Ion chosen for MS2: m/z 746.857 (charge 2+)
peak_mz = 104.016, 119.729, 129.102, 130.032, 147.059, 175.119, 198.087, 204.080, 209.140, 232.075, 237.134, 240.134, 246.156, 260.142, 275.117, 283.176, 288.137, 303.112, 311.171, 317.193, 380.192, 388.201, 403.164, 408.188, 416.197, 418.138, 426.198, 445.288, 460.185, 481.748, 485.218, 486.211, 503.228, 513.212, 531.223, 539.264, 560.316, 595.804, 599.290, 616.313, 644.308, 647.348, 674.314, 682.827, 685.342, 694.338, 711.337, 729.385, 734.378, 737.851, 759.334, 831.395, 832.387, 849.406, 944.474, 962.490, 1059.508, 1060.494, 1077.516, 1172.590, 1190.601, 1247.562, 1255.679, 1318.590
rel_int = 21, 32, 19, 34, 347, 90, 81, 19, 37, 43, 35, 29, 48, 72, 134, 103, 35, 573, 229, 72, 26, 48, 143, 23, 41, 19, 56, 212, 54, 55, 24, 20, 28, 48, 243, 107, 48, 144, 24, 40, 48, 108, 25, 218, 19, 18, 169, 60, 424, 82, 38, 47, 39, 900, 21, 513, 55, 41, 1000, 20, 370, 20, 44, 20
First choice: AGC[Propionamide]LDIDSSDKAAR - highly likely
PTMs: propionamide on C3
Elemental formula: C59H101N19O24S
Monoisotopic mass: 1491.6988 Da
Bond coverage: 13 of 13
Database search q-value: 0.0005
Precursor neutral mass: 1491.699 Da
Assigned peaks:
y1: 175.119
int(GC[Propionamide]-CO): 204.080
int(GC[Propionamide]): 232.075
y2: 246.156
int(C[Propionamide]L-CO): 260.142
a3: 275.117
int(C[Propionamide]L): 288.137
b3: 303.112
y3: 317.193
a4: 388.201
int(C[Propionamide]LD): 403.164
b4: 416.197
y4: 445.288
int(GC[Propionamide]LD): 460.185
y9(2+): 481.748
a5: 503.228
b5-H2O: 513.212
b5: 531.223
y10(2+): 539.264
y5: 560.316
y11(2+): 595.804
a6: 616.313
b6: 644.308
y6: 647.348
y12-NH3(2+): 674.314
y12(2+): 682.827
y13(2+): 711.337
y7: 734.378
precursor-H2O(2+): 737.851
b7: 759.334
y8-H2O: 831.395
y8-NH3: 832.387
y8: 849.406
y9-H2O: 944.474
y9: 962.490
y10-H2O: 1059.508
y10-NH3: 1060.494
y10: 1077.516
y11-H2O: 1172.590
y11: 1190.601
b12: 1247.562
b13: 1318.590

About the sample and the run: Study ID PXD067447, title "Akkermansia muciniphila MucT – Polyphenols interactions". Sample origin: Akkermansia muciniphila ATCC BAA-835. Experimental condition: strain: MucT (ATCC BAA-835); material: cells; medium: basal medium; treatment: vehicle control; time: 12 h. Protease used: trypsin. Instrument = Orbitrap Exploris 480; fragmentation = HCD.